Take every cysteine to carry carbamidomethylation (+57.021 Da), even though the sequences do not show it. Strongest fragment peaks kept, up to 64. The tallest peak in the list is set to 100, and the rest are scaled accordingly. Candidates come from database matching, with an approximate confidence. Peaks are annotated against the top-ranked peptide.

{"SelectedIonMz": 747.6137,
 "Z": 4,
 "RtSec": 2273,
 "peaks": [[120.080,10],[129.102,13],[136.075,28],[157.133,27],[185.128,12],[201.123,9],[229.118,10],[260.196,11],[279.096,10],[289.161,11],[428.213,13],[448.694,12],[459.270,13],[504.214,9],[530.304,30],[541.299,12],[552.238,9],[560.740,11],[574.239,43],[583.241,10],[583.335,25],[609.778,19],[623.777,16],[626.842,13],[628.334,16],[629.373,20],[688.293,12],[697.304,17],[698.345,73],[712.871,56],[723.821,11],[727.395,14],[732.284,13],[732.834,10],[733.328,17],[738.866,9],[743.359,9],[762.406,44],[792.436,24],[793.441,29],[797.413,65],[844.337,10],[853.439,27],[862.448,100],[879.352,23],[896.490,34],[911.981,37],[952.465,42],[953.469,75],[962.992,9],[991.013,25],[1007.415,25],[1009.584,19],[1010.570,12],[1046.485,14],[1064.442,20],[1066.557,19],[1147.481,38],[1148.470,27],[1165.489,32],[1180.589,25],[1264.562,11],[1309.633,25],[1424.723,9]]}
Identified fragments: 120.080 (immonium F); 129.102 (y(1)-H2O); 136.075 (immonium Y); 201.123 (internal TV); 229.118 (internal VE); 260.196 (y(2)); 279.096 (b(2)); 504.214 (b(9)(2+)); 574.239 (b(11)-H2O(2+)); 583.241 (b(11)(2+)); 623.777 (b(12)-H2O(2+)); 626.842 (y(11)(2+)); 688.293 (b(13)-H2O(2+)); 697.304 (b(13)(2+)); 698.345 (y(6)); 712.871 (y(13)(2+)); 723.821 (b(14)-H2O(2+)); 732.284 (b(7)); 732.834 (b(14)(2+)); 743.359 (prec-NH3(4+)); 762.406 (y(14)(2+)); 797.413 (y(7)); 853.439 (y(16)-H2O(2+)); 862.448 (y(16)(2+)); 879.352 (b(8)); 896.490 (y(8)); 911.981 (y(17)(2+)); 991.013 (y(19)(2+)); 1007.415 (b(9)); 1009.584 (y(9)); 1046.485 (b(20)(2+)); 1064.442 (b(10)); 1147.481 (b(11)-H2O); 1148.470 (b(11)-NH3); 1165.489 (b(11)); 1264.562 (b(12)); 1424.723 (y(13))
Candidate sequences:
1. YDSAHGTFQGTVEAVGDDKLVVN[Deamidated]GHEIK | probable
Modifications: deamidation on N23; Precursor mass error: -1.7 ppm; Share of listed intensity explained: 63%; Bonds covered: 16 of 27; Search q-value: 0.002; Observed mass: 2986.426 Da; Order taken from the database: Y1-D2, S3-T7, G16-D17, D18-K19, N23-E26, I27-K28

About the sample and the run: The protease used was trypsin. Which instrument and fragmentation? LTQ Orbitrap Elite and HCD.